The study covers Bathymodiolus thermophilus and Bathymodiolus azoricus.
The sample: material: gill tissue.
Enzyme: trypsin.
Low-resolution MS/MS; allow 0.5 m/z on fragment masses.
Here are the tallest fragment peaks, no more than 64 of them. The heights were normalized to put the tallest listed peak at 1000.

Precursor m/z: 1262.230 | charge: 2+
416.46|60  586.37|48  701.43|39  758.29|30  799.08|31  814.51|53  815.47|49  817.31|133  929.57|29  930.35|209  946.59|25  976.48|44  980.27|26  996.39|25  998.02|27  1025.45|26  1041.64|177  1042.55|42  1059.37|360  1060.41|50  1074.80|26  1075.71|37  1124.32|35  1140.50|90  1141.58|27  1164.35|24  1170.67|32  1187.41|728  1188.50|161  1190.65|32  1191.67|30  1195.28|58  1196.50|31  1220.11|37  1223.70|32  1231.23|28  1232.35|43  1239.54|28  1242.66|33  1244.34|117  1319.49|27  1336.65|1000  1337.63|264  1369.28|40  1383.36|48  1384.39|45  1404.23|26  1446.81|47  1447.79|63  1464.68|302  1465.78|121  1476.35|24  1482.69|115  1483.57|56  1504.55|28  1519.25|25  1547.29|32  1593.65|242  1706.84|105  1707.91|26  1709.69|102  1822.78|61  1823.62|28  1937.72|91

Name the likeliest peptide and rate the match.
* IYQLADLLEQPVVNILDGLGIVK, 0.99

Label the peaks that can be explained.
b7 at 817.31 | b8 at 930.35 | y10 at 1041.64 | y10 iso1 at 1042.55 | b9 at 1059.37 | b9 iso1 at 1060.41 | y11 at 1140.50 | y11 iso1 at 1141.58 | b10 at 1187.41 | b10 iso1 at 1188.50 | y12 at 1239.54 | y13 at 1336.65 | y13 iso1 at 1337.63 | y14-H2O at 1446.81 | y14 at 1464.68 | y14 iso1 at 1465.78 | b13 at 1482.69 | b13 iso1 at 1483.57 | y15 at 1593.65 | y16 at 1706.84 | y16 iso1 at 1707.91 | b15 at 1709.69 | b16 at 1822.78 | b16 iso1 at 1823.62 | b17 at 1937.72

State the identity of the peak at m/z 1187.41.
The peak at m/z 1187.41 is b10: the first 10 residues (IYQLADLLEQ), charge 1+.